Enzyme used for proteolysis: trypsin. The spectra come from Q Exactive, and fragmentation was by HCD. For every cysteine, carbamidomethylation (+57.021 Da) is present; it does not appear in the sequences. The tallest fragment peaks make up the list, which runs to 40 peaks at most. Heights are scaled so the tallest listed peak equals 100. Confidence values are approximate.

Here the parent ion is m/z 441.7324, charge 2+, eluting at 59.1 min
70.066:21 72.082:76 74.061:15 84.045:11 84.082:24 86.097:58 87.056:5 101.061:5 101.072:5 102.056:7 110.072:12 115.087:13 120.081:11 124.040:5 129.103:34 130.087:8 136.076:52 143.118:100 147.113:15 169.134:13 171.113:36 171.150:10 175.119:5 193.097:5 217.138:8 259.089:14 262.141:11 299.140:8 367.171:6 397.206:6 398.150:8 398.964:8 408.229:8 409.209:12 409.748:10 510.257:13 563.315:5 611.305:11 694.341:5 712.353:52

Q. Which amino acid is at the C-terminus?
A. Lysine, K.

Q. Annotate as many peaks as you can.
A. 72.082 imm. V | 74.061 imm. T | 84.082 imm. K-NH3 | 120.081 imm. F | 129.103 y1-H2O | 130.087 y1-NH3 | 143.118 a2 | 147.113 y1 | 171.113 b2 | 262.141 y2 | 397.206 y7-H2O++ | 409.209 y3 | 510.257 y4 | 611.305 y5 | 694.341 y6-H2O | 712.353 y6

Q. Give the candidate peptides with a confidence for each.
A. {"AVTTTFDK": 0.99}

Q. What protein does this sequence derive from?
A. 3-isopropylmalate dehydratase (LEU1, P07264), residues 767 to 774.

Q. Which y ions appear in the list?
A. y1, y2, y3, y4, y5 and y6.

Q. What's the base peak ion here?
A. m/z 143.118 is a2: the first 2 residues (AV), charge 1+, minus CO.